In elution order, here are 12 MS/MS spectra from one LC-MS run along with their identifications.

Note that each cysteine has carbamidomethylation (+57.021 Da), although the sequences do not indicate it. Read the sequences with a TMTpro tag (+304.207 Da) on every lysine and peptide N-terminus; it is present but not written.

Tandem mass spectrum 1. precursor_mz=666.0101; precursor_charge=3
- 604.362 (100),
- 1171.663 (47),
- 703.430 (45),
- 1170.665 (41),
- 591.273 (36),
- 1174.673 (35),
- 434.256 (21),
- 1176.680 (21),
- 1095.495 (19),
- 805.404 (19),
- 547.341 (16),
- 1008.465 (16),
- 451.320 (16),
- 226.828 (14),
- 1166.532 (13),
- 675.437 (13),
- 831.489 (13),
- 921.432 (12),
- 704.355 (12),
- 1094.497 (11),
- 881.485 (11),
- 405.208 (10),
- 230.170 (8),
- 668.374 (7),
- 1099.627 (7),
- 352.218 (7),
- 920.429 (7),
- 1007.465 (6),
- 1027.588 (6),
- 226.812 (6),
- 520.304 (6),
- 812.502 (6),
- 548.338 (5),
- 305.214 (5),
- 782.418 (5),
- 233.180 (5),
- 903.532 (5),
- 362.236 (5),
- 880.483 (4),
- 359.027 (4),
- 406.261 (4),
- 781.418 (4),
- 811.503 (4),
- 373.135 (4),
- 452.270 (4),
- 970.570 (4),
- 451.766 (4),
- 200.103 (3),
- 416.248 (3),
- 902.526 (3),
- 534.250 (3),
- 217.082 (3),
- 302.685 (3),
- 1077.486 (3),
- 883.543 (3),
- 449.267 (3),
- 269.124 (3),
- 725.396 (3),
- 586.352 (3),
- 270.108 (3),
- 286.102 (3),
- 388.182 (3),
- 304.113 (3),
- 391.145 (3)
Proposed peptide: ELGVQASSDTIGETER
Assignment confidence: 99%
Modifications: only the fixed ones
Ion assignments:
604.362: b3+
703.430: b4+
591.273: y5+
434.256: b1+
805.404: y7+
547.341: b2+
675.437: a4+
831.489: b5+
704.355: y6+
1094.497: y10+
405.208: y3+
920.429: y8+
1007.465: y9+
305.214: intact tag
406.261: a1+
200.103: internal QA
902.526: b6+
534.250: y4+
217.082: internal DT
586.352: b3-H2O+
286.102: internal SDT-H2O
388.182: y3-NH3+
304.113: internal SDT
391.145: internal SSDT
Looks chimeric with: GSAFGGVK, 2+, precursor 665.90. Ions: b2+ 449.267, y1+ 451.320, b3+ 520.304, b6+ 781.418, y5+ 811.503, b7+ 880.483

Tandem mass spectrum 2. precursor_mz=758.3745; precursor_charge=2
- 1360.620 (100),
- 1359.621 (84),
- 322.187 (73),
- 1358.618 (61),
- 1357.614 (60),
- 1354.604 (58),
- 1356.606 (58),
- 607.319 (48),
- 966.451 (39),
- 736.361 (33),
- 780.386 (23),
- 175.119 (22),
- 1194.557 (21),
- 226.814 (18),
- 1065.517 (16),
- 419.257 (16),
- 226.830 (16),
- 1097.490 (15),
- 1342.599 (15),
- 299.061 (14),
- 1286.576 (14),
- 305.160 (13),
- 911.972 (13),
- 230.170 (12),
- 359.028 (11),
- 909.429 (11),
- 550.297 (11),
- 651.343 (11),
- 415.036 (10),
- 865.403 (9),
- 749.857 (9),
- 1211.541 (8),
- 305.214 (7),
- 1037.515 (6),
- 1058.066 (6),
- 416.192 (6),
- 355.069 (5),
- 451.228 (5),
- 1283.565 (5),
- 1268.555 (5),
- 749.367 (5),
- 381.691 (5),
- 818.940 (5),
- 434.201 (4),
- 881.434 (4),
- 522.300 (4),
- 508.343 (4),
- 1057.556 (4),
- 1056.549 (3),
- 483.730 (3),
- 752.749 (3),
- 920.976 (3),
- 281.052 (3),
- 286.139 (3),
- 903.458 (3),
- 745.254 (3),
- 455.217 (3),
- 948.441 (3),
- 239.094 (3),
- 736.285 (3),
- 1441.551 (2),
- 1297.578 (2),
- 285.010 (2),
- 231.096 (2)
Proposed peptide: NMTEEGVEFR
Assignment confidence: 99%
Modifications: only the fixed ones
Organism: Bdellovibrio bacteriovorus
Ion assignments:
322.187: y2+
607.319: y5+
966.451: b6+
736.361: y6+
780.386: b4+
175.119: y1+
1194.557: b8+
1065.517: b7+
419.257: b1+
1097.490: y9+
305.160: y2-NH3+
909.429: b5+
550.297: b2+
651.343: b3+
865.403: y7+
749.857: prec-NH3++
305.214: intact tag
451.228: y3+
749.367: prec-H2O++
434.201: y3-NH3+
881.434: a5+
522.300: a2+
483.730: y8++
286.139: internal EGV
948.441: b6-H2O+

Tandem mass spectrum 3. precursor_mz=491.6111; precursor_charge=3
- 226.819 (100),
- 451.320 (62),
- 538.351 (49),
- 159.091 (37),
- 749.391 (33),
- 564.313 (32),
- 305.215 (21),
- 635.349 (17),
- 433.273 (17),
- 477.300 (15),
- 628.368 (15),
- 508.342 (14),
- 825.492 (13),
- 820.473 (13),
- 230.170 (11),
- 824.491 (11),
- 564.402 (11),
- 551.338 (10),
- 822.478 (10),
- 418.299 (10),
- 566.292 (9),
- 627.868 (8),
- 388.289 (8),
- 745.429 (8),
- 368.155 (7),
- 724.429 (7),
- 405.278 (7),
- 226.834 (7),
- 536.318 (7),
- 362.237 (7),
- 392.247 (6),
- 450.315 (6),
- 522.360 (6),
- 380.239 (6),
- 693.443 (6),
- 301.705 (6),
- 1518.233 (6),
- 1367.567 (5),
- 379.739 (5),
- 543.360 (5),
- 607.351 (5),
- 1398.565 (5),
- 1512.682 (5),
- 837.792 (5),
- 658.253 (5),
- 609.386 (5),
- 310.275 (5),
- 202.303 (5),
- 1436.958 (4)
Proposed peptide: GAMANWSK
Assignment confidence: 99%
Modifications: only the fixed ones
Organism: Bdellovibrio bacteriovorus
Ion assignments:
451.320: y1+
538.351: y2+
159.091: imm. W
749.391: b5+
564.313: b3+
305.215: intact tag
635.349: b4+
433.273: b2+
724.429: y3+
405.278: a2+
536.318: a3+
362.237: b1+
607.351: a4+

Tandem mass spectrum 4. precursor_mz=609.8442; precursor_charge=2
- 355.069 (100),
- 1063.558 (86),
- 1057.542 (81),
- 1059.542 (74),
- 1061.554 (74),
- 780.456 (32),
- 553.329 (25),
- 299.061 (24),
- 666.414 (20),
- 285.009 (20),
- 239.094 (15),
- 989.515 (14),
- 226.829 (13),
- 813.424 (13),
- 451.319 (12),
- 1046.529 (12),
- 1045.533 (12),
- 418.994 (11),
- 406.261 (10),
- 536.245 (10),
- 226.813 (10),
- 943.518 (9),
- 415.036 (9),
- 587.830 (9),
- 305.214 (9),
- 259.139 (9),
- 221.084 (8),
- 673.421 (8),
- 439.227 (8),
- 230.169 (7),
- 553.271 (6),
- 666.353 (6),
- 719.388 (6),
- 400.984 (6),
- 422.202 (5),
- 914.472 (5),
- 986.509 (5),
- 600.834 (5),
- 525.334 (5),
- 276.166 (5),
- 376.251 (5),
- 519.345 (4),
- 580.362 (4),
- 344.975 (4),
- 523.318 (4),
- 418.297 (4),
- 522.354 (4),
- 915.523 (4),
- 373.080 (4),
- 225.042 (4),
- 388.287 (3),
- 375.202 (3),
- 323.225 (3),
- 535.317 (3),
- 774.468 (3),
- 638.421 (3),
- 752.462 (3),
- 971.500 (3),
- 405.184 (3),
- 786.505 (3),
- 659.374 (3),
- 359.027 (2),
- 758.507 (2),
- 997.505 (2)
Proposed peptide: TFLNYTR
Assignment confidence: 99%
Modifications: only the fixed ones
Organism: Bdellovibrio bacteriovorus
Ion assignments:
780.456: b4+
553.329: b2+
666.414: b3+
813.424: y6+
406.261: b1+
536.245: y4-NH3+
943.518: b5+
305.214: intact tag
259.139: y2-NH3+
439.227: y3+
553.271: y4+
666.353: y5+
422.202: y3-NH3+
600.834: prec-H2O++
525.334: a2+
276.166: y2+
915.523: a5+
535.317: b2-H2O+
638.421: a3+
752.462: a4+

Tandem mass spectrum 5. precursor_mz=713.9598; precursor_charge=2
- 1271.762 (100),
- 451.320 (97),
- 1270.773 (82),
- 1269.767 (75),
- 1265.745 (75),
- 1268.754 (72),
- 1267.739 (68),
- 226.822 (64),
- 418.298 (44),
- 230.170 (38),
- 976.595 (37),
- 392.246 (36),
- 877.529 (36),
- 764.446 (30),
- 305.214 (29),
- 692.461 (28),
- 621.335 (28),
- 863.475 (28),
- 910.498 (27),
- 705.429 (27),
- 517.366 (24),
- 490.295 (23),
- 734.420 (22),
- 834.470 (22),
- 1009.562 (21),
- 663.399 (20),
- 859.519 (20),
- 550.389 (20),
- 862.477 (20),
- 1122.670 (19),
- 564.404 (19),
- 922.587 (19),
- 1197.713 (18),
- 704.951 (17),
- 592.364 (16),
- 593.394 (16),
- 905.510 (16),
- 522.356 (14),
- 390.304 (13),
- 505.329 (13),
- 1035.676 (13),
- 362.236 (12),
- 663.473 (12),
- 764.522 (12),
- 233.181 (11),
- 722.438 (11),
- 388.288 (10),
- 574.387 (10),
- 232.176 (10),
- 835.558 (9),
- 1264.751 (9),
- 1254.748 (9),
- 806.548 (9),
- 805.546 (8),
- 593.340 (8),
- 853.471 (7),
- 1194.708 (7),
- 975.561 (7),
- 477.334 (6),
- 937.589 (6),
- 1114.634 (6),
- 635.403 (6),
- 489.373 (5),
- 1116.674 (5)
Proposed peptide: SISATLVK
Assignment confidence: 99%
Modifications: only the fixed ones
Organism: Bdellovibrio bacteriovorus
Ion assignments:
451.320: y1+
976.595: b7+
392.246: b1+
877.529: b6+
764.446: b5+
305.214: intact tag
663.399: b4+
859.519: b6-H2O+
550.389: y2+
922.587: y6+
704.951: prec-H2O++
592.364: b3+
505.329: b2+
1035.676: y7+
663.473: y3+
764.522: y4+
835.558: y5+
477.334: a2+
635.403: a4+
Looks chimeric with: GQMIQLK, 2+, precursor 713.44. Ions: b2+ 490.295, y2+ 564.404, b3+ 621.335, y3+ 692.461, b4+ 734.420, y4+ 805.546, b5+ 862.477, b6+ 975.561

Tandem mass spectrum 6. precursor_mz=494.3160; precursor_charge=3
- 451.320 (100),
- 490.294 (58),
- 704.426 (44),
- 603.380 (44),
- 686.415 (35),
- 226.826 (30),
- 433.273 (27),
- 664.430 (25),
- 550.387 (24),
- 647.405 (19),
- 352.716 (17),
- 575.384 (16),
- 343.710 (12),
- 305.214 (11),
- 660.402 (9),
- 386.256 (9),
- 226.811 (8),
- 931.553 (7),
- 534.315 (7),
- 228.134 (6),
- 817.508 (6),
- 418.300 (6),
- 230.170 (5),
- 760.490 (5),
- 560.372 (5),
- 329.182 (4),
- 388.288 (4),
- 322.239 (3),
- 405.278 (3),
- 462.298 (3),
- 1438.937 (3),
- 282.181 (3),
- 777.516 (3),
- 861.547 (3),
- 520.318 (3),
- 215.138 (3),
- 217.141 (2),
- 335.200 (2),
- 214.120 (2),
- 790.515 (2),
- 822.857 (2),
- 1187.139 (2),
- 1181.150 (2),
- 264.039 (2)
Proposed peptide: QGLTLNVK
Assignment confidence: 99%
Modifications: only the fixed ones
Organism: Bdellovibrio bacteriovorus
Ion assignments:
451.320: y1+
490.294: b2+
704.426: b4+
603.380: b3+
686.415: b4-H2O+
433.273: b1+
664.430: y3+
550.387: y2+
647.405: y3-NH3+
575.384: a3+
305.214: intact tag
931.553: b6+
228.134: internal LN
817.508: b5+
760.490: y4-NH3+
329.182: internal TLN
405.278: a1+
462.298: a2+
777.516: y4+
215.138: internal LT
214.120: internal NV

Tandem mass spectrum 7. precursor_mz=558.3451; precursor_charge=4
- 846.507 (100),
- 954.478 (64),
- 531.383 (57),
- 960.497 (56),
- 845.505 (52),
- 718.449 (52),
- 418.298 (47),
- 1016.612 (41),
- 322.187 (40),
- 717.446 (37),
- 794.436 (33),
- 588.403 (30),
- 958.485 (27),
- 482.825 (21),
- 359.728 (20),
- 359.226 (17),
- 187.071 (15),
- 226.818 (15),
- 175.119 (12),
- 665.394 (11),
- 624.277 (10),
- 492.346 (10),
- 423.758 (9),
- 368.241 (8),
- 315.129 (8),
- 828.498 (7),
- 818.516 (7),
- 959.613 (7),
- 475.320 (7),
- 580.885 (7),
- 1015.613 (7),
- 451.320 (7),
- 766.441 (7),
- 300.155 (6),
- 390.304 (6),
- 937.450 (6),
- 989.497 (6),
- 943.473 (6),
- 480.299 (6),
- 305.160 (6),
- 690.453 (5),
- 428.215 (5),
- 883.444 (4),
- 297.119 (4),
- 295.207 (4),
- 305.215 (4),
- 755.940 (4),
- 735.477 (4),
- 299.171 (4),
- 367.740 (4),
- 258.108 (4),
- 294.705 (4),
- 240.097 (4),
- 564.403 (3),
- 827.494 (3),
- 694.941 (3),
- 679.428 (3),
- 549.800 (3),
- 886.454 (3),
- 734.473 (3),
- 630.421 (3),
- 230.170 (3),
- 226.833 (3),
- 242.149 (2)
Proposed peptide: IKNPVVEYDLK
Assignment confidence: 90%
Modifications: only the fixed ones
Organism: Bdellovibrio bacteriovorus
Ion assignments:
418.298: b1+
482.825: b3++
580.885: b5++
451.320: y1+
390.304: a1+
305.215: intact tag
564.403: y2+
694.941: b7++
679.428: y3+
630.421: b6++

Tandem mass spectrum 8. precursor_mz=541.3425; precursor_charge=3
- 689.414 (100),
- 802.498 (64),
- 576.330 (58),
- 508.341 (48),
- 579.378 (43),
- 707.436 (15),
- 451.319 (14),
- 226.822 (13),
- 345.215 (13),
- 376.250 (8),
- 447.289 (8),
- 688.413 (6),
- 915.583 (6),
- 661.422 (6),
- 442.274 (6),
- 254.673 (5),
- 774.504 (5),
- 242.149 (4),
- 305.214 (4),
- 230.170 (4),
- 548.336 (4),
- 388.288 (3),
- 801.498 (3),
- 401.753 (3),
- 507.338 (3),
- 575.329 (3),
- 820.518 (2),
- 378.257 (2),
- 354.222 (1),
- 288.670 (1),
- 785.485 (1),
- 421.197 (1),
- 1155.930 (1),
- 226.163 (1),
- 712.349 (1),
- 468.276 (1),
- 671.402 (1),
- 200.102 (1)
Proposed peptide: AAELLIQAGK
Assignment confidence: 99%
Modifications: only the fixed ones
Organism: Bdellovibrio bacteriovorus
Ion assignments:
689.414: b4+
802.498: b5+
576.330: b3+
508.341: y2+
579.378: y3+
707.436: y4+
451.319: y1+
376.250: b1+
447.289: b2+
915.583: b6+
661.422: a4+
254.673: y2++
774.504: a5+
242.149: internal IQ
305.214: intact tag
548.336: a3+
820.518: y5+
354.222: y4++
226.163: y1++
671.402: b4-H2O+
200.102: internal QA

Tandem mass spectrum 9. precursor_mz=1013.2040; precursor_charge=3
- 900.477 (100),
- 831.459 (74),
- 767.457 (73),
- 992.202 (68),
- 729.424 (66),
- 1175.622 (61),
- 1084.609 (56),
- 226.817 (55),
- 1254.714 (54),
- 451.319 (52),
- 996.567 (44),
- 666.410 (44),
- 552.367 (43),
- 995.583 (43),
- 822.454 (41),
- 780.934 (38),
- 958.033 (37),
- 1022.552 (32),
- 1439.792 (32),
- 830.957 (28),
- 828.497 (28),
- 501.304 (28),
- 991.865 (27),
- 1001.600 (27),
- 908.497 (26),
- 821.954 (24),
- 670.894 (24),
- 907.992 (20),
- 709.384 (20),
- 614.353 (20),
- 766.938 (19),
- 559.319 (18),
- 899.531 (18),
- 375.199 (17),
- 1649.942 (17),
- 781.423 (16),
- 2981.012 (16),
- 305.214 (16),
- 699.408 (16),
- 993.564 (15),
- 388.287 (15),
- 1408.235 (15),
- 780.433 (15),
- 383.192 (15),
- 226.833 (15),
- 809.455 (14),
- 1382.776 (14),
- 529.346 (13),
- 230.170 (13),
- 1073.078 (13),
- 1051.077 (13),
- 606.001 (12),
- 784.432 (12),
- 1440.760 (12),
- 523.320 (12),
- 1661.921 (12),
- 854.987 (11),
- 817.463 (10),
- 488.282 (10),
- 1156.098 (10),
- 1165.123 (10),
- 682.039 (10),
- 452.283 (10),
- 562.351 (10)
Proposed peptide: GLSM(ox)GGDDYLTKPFAMAELQIR
Assignment confidence: 90%
Modifications: oxidation on M4
Organism: Bdellovibrio bacteriovorus
Ion assignments:
992.202: prec-CH4SO+++ M+1
729.424: y6+
1175.622: y10+
991.865: prec-CH4SO+++
709.384: b4+
305.214: intact tag
529.346: y4+
854.987: y12++
1156.098: y18-H2O++
562.351: b3+

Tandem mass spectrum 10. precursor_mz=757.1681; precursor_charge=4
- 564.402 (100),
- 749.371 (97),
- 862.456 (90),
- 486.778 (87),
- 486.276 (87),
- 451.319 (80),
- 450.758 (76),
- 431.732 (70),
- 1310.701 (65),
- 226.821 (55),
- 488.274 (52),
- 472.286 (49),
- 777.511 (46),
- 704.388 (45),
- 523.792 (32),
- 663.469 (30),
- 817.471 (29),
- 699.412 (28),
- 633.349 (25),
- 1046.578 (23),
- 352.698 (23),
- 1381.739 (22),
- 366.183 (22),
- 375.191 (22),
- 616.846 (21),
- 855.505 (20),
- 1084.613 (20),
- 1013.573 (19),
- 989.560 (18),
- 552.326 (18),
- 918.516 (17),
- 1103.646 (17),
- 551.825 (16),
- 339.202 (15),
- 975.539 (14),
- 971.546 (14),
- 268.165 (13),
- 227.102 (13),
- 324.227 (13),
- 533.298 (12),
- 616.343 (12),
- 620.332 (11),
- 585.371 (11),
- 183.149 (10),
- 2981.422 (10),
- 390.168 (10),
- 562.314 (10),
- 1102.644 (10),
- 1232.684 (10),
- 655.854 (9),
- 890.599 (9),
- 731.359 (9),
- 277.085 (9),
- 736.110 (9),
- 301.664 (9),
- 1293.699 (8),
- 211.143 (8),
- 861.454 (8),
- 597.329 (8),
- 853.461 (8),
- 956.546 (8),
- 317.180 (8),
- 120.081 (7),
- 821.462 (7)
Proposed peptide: GGNSELLAFAGPLLAPEAGTGVNIPLSR
Assignment confidence: 99%
Modifications: only the fixed ones
Organism: Bdellovibrio bacteriovorus
Ion assignments:
749.371: b5+
862.456: b6+
1310.701: y13+
472.286: y4+
699.412: y6+
1046.578: b8+
1381.739: y14+
855.505: y8+
1084.613: y11+
1013.573: y10+
339.202: internal AGPL
975.539: b7+
268.165: internal GPL
324.227: internal PLL
533.298: b3+
620.332: b4+
585.371: y5+
655.854: y13++
731.359: b5-H2O+
956.546: y9+
120.081: imm. F
Looks chimeric with: GAEAALTALEM(ox)INVLK, 3+, precursor 756.78. Ions: y1+ 451.319, b3+ 562.314, y2+ 564.402, b4+ 633.349, y3+ 663.469, b5+ 704.388, y4+ 777.511, b6+ 817.471, y5+ 890.599, b7+ 918.516, b8+ 989.560, b9+ 1102.644

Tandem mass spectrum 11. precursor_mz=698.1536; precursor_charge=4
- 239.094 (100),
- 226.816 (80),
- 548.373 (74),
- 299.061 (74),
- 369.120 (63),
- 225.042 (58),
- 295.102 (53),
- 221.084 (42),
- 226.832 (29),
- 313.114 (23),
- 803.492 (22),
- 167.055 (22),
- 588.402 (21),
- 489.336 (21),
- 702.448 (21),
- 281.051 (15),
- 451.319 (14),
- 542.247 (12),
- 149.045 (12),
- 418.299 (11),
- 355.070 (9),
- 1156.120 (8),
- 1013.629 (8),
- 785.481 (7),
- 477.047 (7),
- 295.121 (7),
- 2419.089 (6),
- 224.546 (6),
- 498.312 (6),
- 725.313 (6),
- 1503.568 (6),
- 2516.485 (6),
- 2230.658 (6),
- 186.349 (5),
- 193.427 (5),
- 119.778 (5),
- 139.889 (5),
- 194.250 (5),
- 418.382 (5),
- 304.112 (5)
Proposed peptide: LAVNTPIPESLDFLNAELPK
Assignment confidence: 90%
Modifications: only the fixed ones
Organism: Bdellovibrio bacteriovorus
Ion assignments:
548.373: y2+
803.492: b5+
588.402: b3+
489.336: b2+
702.448: b4+
451.319: y1+
542.247: internal PESLD
418.299: b1+
1013.629: b7+
785.481: b5-H2O+

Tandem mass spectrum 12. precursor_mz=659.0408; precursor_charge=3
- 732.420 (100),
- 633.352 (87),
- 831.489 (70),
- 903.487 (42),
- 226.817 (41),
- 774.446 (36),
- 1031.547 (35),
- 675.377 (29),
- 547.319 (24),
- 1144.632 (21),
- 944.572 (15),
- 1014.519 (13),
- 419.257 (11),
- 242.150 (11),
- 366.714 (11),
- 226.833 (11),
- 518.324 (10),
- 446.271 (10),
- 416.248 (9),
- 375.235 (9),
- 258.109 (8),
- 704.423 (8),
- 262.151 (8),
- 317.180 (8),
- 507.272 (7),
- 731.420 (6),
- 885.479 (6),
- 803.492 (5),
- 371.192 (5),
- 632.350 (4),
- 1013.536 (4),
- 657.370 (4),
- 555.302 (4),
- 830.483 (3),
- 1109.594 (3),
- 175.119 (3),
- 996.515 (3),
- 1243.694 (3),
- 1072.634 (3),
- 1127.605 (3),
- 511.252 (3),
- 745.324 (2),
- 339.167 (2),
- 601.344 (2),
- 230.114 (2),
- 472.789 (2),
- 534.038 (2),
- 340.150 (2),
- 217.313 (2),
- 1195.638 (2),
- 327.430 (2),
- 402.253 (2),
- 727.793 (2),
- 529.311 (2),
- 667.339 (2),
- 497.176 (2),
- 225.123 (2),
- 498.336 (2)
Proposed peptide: NVDVVLQEVQTALSR
Assignment confidence: 99%
Modifications: only the fixed ones
Ion assignments:
732.420: b4+
633.352: b3+
831.489: b5+
903.487: y8+
774.446: y7+
1031.547: y9+
675.377: y6+
547.319: y5+
1144.632: y10+
944.572: b6+
1014.519: y9-NH3+
419.257: b1+
242.150: internal LQ
518.324: b2+
446.271: y4+
375.235: y3+
258.109: internal QE
704.423: a4+
262.151: y2+
507.272: y9-H2O++
885.479: y8-H2O+
803.492: a5+
371.192: internal LQE
1013.536: y9-H2O+
657.370: y6-H2O+
175.119: y1+
1243.694: y11+
1072.634: b7+
1127.605: y10-NH3+
230.114: internal QT
529.311: y5-H2O+

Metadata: Species of origin: Bdellovibrio bacteriovorus HD100. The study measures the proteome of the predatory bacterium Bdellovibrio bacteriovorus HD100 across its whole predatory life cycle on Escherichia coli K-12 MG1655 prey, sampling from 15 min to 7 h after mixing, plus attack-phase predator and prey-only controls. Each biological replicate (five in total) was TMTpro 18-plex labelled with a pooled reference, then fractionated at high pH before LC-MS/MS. Conditions of this sample: strain: HD100 and K-12 MG1655; material: cell pellet; genotype: wild type; medium: Ca/HEPES buffer. Digestion was done with trypsin. For these measurements the instrument was Orbitrap Fusion Lumos.